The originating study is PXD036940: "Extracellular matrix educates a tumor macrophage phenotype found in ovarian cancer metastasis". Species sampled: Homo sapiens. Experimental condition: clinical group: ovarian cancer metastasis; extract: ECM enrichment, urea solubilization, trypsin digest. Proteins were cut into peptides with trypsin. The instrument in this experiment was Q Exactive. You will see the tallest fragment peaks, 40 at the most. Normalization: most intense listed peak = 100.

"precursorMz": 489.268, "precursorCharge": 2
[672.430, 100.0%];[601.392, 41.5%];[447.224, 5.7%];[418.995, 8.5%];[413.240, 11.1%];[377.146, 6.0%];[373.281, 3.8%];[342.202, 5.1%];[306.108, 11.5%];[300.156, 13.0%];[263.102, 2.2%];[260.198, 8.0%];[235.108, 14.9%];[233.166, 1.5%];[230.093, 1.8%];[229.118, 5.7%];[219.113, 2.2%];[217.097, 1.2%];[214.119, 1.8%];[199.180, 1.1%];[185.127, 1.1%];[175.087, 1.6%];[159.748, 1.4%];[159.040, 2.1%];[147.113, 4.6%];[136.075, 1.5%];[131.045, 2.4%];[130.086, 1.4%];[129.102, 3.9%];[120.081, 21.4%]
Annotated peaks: 672.43 [y6]; 601.39 [y5]; 120.08 [immonium F]; 300.16 [internal-AID]; 306.11 [b2]; 413.24 [internal-AIDI]; 260.20 [y2]; 377.15 [b3]; 447.22 [internal-FAID]; 229.12 [internal-ID]; 342.20 [internal-IDI]; 147.11 [y1]; 129.10 [y1-H2O]; 373.28 [y3]; 131.05 [a1]; 219.11 [internal-FA]; 159.04 [b1]; 130.09 [y1-NH3]; 185.13 [internal-AI]
Putative peptide: [Carbamyl]-DFAIDIIK, probability 0.85; alternatively none of these, probability 0.15
PTMs: carbamylation on the N-terminus | Formula: C45H72N10O14 | Explained intensity: 87% | Residues whose order the peaks leave open: I4-D5